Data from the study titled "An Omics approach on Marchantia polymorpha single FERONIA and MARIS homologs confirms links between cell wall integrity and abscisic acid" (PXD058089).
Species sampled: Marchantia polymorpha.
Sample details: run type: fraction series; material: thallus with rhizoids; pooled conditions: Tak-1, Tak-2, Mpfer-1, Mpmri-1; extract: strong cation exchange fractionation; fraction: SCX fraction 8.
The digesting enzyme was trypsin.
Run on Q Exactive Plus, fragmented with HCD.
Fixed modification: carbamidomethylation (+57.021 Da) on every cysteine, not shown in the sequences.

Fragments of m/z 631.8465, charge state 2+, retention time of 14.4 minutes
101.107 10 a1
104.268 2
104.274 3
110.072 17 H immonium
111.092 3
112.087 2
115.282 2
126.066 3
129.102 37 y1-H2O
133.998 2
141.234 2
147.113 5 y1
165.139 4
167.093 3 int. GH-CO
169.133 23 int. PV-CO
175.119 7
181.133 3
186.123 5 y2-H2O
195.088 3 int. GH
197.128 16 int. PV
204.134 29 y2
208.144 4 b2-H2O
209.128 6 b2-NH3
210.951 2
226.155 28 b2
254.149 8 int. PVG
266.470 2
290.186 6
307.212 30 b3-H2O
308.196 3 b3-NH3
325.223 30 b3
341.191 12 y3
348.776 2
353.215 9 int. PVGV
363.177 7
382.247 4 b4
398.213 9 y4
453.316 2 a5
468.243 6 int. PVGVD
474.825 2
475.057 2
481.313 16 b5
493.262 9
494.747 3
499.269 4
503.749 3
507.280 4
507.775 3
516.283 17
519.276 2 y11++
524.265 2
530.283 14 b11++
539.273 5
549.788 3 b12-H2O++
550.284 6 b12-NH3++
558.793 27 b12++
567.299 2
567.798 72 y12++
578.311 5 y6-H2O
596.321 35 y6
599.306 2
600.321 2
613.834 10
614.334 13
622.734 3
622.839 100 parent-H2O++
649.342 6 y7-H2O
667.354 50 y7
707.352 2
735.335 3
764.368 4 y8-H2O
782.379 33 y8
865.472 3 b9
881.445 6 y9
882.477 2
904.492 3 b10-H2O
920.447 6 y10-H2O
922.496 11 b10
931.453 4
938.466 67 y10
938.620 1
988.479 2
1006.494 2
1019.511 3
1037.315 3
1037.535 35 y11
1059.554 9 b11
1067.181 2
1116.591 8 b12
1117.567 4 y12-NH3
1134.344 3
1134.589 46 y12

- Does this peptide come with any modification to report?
  No, there is none to report.

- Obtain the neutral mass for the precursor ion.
  The m/z less the proton mass (1.00728), all multiplied by 2, is 1261.678 Da.

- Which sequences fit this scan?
  KPVGVDAPTGHGK
Assignment confidence: 99%
Runners-up: none

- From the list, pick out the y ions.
  y1, y2, y3, y4, y6, y7, y8, y9, y10, y11 and y12.

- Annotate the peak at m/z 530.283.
  The m/z 530.283 peak is b11++, meaning the first 11 residues (KPVGVDAPTGH), charge 2+.